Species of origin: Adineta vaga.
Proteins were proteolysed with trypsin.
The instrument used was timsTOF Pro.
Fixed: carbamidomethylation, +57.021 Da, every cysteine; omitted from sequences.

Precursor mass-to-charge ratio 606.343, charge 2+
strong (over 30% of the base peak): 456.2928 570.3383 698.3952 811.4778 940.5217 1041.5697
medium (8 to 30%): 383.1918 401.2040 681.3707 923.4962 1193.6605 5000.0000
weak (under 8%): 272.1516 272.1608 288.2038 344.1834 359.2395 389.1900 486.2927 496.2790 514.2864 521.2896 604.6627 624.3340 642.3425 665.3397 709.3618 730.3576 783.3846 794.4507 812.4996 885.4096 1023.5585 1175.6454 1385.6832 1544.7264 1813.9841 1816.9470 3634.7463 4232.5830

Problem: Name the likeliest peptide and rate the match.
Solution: AVTELQNPAIR - high

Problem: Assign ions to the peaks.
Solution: y2+ at 288.2038 | y3+ at 359.2395 | y4+ at 456.2928 | y5+ at 570.3383 | y6+ at 698.3952 | y7+ at 811.4778 | y8+ at 940.5217 | y9+ at 1041.5697 | y9++ at 521.2896 | b3+ at 272.1608 | b4+ at 401.2040 | b5+ at 514.2864 | b6+ at 642.3425 | y6-NH3+ at 681.3707 | y7-NH3+ at 794.4507 | y8-NH3+ at 923.4962 | y9-H2O+ at 1023.5585 | b4-H2O+ at 383.1918 | b5-H2O+ at 496.2790 | b6-H2O+ at 624.3340 | a5+ at 486.2927 | TEL internal at 344.1834

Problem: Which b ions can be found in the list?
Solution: b3, b4, b5 and b6.

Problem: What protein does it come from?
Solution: Dynein beta chain, ciliary (EDS130_LOCUS5098, A0A813T3S5, Adineta ricciae), residues 1391 to 1401 (not unique: other genes encoding it, 8).

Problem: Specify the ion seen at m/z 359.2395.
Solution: m/z 359.2395 corresponds to y3+, i.e. the last 3 residues (AIR), charge 1+.